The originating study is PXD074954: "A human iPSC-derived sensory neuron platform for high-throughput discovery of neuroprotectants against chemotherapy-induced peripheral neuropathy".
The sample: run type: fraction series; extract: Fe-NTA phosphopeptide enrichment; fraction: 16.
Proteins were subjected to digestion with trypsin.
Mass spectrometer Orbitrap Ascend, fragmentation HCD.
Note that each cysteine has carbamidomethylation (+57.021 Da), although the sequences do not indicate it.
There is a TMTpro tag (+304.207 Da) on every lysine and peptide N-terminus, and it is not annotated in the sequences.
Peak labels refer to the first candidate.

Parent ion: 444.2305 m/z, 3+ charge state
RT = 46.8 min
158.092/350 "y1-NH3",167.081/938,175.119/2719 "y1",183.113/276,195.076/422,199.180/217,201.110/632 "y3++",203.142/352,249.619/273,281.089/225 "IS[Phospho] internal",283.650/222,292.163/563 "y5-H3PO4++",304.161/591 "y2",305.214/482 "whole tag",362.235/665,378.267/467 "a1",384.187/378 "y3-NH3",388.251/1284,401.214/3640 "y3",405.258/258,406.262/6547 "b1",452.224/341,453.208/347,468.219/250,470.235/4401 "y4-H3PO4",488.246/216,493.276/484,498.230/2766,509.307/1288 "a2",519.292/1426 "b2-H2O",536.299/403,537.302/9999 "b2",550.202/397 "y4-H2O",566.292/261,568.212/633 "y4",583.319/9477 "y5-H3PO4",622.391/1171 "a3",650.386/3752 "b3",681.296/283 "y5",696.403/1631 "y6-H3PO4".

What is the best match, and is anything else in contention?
{"TMIIS[Phospho]PER": 0.99}

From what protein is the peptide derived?
Splicing factor 3B subunit 1 (SF3B1, O75533), residues 125 to 132.

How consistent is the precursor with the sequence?
With a calculated m/z of 444.2302, the error comes to +0.6 ppm.

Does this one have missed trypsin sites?
Zero.

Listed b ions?
b1, b2 and b3.